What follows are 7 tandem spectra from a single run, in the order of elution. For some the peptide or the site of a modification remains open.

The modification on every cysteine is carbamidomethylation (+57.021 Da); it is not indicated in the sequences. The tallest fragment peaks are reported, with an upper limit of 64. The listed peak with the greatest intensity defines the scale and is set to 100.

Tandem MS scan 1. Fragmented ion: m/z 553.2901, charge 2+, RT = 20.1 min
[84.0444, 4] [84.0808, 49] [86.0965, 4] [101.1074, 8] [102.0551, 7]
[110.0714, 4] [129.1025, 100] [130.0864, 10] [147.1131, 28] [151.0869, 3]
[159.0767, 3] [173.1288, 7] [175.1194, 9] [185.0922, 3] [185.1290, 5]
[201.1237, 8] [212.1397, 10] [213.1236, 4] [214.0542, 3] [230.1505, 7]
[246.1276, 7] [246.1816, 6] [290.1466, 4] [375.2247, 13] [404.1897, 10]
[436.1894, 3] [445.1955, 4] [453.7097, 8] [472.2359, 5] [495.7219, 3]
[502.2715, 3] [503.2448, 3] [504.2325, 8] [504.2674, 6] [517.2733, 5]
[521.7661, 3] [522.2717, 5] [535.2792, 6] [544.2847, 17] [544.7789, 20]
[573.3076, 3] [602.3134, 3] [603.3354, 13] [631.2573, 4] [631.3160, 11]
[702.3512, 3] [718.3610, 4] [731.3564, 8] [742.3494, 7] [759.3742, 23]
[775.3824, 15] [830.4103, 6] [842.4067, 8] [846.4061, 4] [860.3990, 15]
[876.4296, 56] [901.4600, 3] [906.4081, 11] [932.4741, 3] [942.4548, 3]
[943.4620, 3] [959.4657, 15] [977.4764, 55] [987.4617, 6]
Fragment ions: none
Potential peptides: no reliable match

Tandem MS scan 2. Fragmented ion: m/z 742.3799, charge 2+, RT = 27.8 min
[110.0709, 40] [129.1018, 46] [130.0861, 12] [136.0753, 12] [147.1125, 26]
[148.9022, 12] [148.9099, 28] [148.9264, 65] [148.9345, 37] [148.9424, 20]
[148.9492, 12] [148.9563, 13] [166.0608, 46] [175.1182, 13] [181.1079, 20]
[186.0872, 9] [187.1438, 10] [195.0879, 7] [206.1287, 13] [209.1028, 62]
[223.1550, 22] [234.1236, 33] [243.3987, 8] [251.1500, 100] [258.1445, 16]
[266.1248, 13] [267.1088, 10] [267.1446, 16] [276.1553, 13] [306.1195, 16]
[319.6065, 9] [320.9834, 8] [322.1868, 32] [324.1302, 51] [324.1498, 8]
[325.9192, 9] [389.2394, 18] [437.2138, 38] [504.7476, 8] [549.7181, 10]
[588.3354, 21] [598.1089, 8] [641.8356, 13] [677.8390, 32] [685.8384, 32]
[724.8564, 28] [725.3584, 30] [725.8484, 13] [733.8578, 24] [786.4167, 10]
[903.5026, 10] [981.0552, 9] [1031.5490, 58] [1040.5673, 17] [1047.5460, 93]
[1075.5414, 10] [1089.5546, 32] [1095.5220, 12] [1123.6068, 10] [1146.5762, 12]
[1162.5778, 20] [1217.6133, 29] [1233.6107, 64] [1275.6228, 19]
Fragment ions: 147.1125 (y1 +K), 276.1553 (y2 +E), 389.2394 (y3 +L), 588.3354 (y5 +AQ), 1047.5460 (y9), 1162.5778 (y10 +D), 1233.6107 (y11 +A), 685.8384 (y12^2 +H), 251.1500 (b2 +LH), 322.1868 (b3 +A), 437.2138 (b4 +D), 1095.5220 (b10), 129.1018 (y1-18), 130.0861 (y1-17), 258.1445 (y2-18), 223.1550 (a2), 324.1302 (internal HAD), 110.0709 (H immonium)
Potential peptides:
- LHADP(ox)AFQAQLEK: 0.70
- other: 0.30

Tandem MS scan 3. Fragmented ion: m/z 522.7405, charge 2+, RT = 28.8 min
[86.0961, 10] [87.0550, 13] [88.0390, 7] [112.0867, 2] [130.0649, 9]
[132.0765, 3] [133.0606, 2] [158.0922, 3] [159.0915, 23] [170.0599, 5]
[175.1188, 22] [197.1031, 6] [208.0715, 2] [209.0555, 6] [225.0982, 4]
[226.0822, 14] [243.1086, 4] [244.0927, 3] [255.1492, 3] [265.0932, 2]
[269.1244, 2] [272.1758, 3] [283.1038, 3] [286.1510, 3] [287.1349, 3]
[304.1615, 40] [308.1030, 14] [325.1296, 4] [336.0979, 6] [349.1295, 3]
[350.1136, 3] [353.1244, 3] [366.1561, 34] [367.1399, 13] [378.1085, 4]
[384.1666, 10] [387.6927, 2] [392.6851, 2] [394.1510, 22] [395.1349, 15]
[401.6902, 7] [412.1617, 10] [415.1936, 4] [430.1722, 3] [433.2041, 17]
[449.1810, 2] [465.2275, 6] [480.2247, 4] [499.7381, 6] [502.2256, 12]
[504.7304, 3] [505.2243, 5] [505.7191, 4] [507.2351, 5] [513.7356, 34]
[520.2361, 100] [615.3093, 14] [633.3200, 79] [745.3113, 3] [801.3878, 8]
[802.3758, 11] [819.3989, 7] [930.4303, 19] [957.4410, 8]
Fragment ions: 175.1188 (y1 +R), 304.1615 (y2 +E), 433.2041 (y3 +E), 520.2361 (y4 +S), 633.3200 (y5 +L), 819.3989 (y6 +W), 226.0822 (b2 +N(-nh3)Q), 412.1617 (b3 +W), 158.0922 (y1-17), 286.1510 (y2-18), 287.1349 (y2-17), 415.1936 (y3-18), 502.2256 (y4-18), 615.3093 (y5-18), 801.3878 (y6-18), 802.3758 (y6-17), 401.6902 (y6-17^2), 930.4303 (y7-17), 465.2275 (y7-18^2), 208.0715 (b2-18), 209.0555 (b2-17), 394.1510 (b3-18), 395.1349 (b3-17), 507.2351 (b4-18), 384.1666 (a3), 513.7356 (p-18^2), 86.0961 (L/I immonium), 112.0867 (R-17 immonium), 159.0915 (W immonium)
Potential peptides:
- N(-nh3)QWLSEER: 0.65
- NQ(-nh3)WLSEER: 0.10
- other: 0.25

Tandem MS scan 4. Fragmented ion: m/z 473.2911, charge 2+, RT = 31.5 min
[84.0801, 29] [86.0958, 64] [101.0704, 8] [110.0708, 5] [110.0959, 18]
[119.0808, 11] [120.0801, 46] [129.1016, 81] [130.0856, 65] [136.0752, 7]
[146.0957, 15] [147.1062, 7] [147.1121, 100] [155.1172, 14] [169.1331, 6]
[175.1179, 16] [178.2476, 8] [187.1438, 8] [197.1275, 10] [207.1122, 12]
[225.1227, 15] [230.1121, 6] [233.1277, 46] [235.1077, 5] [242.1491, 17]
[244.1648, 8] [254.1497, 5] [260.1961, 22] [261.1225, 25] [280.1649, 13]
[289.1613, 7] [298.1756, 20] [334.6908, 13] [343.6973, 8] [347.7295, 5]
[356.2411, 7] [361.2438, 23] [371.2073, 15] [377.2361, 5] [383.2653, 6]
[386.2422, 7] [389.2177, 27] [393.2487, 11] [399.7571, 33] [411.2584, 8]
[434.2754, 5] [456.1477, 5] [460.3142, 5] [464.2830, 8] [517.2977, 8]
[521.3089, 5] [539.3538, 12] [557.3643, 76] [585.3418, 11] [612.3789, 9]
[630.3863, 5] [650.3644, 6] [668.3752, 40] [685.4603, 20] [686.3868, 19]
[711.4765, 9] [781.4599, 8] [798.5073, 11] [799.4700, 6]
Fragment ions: none
Potential peptides: not identified

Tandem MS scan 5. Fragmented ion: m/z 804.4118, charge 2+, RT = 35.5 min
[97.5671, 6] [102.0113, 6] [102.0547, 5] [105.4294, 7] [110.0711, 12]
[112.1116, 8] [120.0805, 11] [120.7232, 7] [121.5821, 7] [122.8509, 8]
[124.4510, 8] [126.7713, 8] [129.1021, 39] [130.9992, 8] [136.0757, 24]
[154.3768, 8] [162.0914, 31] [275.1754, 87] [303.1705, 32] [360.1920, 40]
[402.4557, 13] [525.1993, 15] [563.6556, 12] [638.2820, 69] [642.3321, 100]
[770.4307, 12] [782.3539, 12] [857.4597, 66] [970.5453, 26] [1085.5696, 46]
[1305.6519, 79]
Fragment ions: 642.3321 (y6), 770.4307 (y7 +K), 857.4597 (y8 +S), 970.5453 (y9 +I), 1085.5696 (y10 +D), 1305.6519 (y12 +GY), 303.1705 (b2 +(+26)-IY), 360.1920 (b3 +G), 638.2820 (b5 +YD), 112.1116 (a1), 275.1754 (a2), 136.0757 (Y immonium)
Potential peptides:
- (+26)-IYGYDISKPANNAR: 0.80
- other: 0.20

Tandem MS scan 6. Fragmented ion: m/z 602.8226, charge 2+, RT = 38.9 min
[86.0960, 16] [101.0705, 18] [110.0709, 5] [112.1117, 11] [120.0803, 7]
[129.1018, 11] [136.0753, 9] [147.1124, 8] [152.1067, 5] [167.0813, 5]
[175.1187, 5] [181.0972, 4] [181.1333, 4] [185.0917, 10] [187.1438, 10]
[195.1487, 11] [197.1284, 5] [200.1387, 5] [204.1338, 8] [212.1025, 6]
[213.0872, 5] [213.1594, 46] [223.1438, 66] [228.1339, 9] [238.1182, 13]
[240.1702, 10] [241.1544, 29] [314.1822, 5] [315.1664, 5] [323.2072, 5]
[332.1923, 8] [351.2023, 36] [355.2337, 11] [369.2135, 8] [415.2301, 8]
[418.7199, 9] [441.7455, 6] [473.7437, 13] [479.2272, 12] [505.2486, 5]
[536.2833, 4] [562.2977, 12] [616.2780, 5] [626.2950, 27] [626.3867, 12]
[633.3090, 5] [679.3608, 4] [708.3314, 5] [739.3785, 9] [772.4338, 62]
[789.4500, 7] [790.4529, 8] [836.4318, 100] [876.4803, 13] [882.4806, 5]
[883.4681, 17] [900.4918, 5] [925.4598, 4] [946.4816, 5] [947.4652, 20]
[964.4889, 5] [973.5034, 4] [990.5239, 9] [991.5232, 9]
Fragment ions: 147.1124 (y1 +K), 204.1338 (y2 +G), 332.1923 (y3 +Q), 479.2272 (y4 +M(ox)), 626.2950 (y5 +F), 739.3785 (y6 +I), 836.4318 (y7 +P), 418.7199 (y7^2), 964.4889 (y8 +Q), 241.1544 (b2 +(+26)-LT), 369.2135 (b3 +Q), 129.1018 (y1-18), 314.1822 (y3-18), 315.1664 (y3-17), 415.2301 (y4-64), 562.2977 (y5-64), 772.4338 (y7-64), 900.4918 (y8-64), 947.4652 (y8-17), 223.1438 (b2-18), 351.2023 (b3-18), 112.1117 (a1), 213.1594 (a2), 505.2486 (internal PIFM(ox)), 633.3090 (internal PIFM(ox)Q), 86.0960 (L/I immonium), 101.0705 (Q immonium), 120.0803 (F immonium)
Potential peptides:
- (+26)-LTQPIFM(ox)QGK: 0.85
- other: 0.15

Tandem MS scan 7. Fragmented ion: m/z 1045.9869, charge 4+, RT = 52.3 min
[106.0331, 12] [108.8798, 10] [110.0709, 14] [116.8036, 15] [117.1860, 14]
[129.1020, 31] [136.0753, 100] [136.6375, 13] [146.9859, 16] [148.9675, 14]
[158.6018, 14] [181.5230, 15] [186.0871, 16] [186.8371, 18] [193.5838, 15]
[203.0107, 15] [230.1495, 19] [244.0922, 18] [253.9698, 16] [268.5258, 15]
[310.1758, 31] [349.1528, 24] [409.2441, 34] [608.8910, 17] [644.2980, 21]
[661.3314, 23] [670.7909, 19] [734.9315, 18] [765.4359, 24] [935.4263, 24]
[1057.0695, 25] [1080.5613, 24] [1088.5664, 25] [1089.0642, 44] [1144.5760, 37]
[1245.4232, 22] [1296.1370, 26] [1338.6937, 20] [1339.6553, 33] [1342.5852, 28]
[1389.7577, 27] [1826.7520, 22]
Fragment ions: 310.1758 (y2 +YK), 409.2441 (y3 +V), 1338.6937 (y12), 1088.5664 (y19^2), 1296.1370 (y23^2), 1339.6553 (y24^2 +S), 230.1495 (b2 +TK), 644.2980 (b7), 935.4263 (b9 +QY), 670.7909 (b13^2), 129.1020 (y1-18), 186.0871 (internal GAG), 244.0922 (internal DGA), 349.1528 (internal GQY), 110.0709 (H immonium), 136.0753 (Y immonium), 1089.0642 (y19^2 13C)
Potential peptides:
- TKNDGAGQYGYNAYSN(deam)GDQPVYNIHNSM(ox)VQLNAGIVYK: 0.40
- TKNDGAGQYGYNAYSNGDQPVYNIHN(deam)SM(ox)VQLNAGIVYK: 0.15
- TKNDGAGQYGYNAYSNGDQPVYN(deam)IHNSM(ox)VQLNAGIVYK: 0.15
- TKNDGAGQYGYNAYSNGDQPVYNIHNSM(ox)VQLN(deam)AGIVYK: 0.05
- other: 0.25

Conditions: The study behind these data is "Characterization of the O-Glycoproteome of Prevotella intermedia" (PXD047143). The sample is from Prevotella intermedia ATCC 25611 = DSM 20706. Experimental condition: strain: ATCC 25611. Proteins were digested with trypsin. For these measurements the instrument was Orbitrap Fusion Lumos.